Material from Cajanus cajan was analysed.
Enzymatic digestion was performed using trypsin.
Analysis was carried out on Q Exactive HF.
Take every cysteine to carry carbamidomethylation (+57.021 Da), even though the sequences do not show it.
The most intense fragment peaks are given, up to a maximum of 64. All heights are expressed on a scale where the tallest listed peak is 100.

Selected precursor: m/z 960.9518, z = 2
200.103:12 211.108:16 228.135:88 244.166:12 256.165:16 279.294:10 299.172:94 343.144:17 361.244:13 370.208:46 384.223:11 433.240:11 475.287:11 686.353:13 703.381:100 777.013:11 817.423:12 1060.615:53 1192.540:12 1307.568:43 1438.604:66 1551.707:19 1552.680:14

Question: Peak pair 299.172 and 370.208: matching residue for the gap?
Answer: The two peaks differ by 71.036; this matches alanine (A), residue mass 71.037.

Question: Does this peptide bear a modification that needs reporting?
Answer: Nope.

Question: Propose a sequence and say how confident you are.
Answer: VQAAIMDCSQNPMNITK - 99%

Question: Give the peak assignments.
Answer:
* 361.244 = y3 +ITK
* 475.287 = y4 +N
* 703.381 = y6 +PM
* 817.423 = y7 +N
* 1192.540 = y10 +CSQ
* 1307.568 = y11 +D
* 1438.604 = y12 +M
* 1551.707 = y13 +I
* 228.135 = b2 +VQ
* 299.172 = b3 +A
* 370.208 = b4 +A
* 686.353 = y6-NH3
* 211.108 = b2-NH3
* 200.103 = int. QA
* 256.165 = int. AAI
* 343.144 = int. NPM
* 384.223 = int. QAAI

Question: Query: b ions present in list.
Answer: b2, b3 and b4.